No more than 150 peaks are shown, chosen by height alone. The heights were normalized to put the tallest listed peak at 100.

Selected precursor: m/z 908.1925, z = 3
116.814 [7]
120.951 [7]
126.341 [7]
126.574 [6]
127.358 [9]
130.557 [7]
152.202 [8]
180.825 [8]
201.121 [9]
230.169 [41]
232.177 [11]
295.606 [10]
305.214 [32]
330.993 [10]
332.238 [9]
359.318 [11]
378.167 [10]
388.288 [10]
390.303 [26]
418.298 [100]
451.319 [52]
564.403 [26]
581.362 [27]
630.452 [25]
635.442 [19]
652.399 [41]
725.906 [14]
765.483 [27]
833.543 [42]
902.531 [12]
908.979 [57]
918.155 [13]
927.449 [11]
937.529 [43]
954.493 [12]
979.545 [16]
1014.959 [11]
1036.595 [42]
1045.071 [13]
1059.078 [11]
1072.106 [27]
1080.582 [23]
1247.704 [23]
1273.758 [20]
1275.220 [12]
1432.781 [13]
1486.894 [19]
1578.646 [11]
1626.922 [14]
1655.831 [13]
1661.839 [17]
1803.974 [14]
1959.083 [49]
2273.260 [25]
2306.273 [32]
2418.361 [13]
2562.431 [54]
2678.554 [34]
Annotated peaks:
451.319,y1 +K(tmtpro)
564.403,y2 +I
635.442,y3 +A
833.543,y5 +PT
1273.758,y9
1486.894,y11 +GR
979.545,y16(2+)
418.298,b1 +(tmtpro)-I
581.362,b2 +Y
652.399,b3 +A
765.483,b4 +I
937.529,b6 +GD
1036.595,b7 +V
1432.781,b11-NH3
390.303,a1
305.214,whole tag
Interpretation: (tmtpro)-IYAIGDVAEGRPELTPTAIK(tmtpro) - firm
Calculated mass: 2721.5562 Da
Error: -0.2 ppm
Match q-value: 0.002
Protein's organism: Mus musculus
Neutral mass: 2721.556 Da

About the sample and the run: The sample analysed here came from Mus musculus. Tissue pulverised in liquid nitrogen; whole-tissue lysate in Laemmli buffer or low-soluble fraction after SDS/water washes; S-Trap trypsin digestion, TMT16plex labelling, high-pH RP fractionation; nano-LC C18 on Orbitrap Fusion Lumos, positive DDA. Conditions of this sample: strain: C57BL/6J; genotype: wild type; mixed in run: ages 6, 15, 24 and 30 months. Proteins were proteolysed with trypsin. Acquisition was done on Orbitrap Fusion Lumos.